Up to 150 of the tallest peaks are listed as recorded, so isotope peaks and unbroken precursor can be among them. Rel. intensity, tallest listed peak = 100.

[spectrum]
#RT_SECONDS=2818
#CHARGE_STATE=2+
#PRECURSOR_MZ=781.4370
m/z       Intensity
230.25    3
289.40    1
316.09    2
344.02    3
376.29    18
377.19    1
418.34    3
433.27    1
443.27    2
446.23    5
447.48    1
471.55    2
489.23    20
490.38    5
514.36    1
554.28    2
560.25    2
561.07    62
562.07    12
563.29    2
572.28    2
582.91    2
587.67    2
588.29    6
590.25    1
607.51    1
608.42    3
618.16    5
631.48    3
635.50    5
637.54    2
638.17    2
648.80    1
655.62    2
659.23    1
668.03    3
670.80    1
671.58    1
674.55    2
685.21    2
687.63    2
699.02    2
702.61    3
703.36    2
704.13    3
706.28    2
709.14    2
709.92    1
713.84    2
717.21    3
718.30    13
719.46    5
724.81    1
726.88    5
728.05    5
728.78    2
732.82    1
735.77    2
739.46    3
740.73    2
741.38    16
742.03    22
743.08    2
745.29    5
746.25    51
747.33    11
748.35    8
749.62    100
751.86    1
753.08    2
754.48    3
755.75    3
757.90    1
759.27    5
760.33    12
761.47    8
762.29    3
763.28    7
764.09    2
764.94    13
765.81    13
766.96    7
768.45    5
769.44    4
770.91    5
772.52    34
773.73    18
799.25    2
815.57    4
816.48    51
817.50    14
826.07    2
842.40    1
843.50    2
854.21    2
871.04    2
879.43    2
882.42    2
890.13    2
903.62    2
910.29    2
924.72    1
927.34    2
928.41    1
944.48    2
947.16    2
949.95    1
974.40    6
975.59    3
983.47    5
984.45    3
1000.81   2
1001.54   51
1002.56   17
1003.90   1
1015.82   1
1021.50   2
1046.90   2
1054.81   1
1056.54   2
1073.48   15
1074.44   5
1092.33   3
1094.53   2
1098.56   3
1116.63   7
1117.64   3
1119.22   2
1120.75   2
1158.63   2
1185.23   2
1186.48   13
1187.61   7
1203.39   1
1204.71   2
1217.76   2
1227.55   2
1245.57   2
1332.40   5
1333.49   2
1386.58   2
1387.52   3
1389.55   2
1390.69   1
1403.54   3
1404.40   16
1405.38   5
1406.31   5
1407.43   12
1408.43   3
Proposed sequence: [TMT6plex]-SEDGQPMVLK[TMT6plex] (prob. 0.99)
Mods: a TMT 6/10/11-plex tag on the N-terminus and a TMT 6/10/11-plex tag on K10
Precursor mass error: +0.5 ppm
Bonds covered: 7 of 9
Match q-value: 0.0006
Order taken from the database: S1-E2, P6-M7
Annotated peaks:
376.29 → y1+
377.19 → y1+ isotope
446.23 → b2+
489.23 → y2+
490.38 → y2+ isotope
561.07 → b3+
562.07 → b3+ isotope
588.29 → y3+
618.16 → b4+
718.30 → a5+
746.25 → b5+
747.33 → b5+ isotope
772.52 → precursor-H2O++
816.48 → y5+
817.50 → y5+ isotope
974.40 → b7+
975.59 → b7+ isotope
983.47 → y7-H2O+
1001.54 → y7+
1002.56 → y7+ isotope
1073.48 → b8+
1074.44 → b8+ isotope
1098.56 → y8-H2O+
1116.63 → y8+
1117.64 → y8+ isotope
1186.48 → b9+
1187.61 → b9+ isotope

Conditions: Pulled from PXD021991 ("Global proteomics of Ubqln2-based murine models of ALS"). The study covers Homo sapiens and Mus musculus. Recorded for this sample: material: hippocampus; tmt channels: Ubqln2 knockout and wild type littermates mixed; method: TMT10-plex SPS-MS3, Orbitrap Fusion; fraction: 2. Digested with trypsin. Spectra were acquired by CID fragmentation. MS2 resolution: low (0.5 m/z tolerance).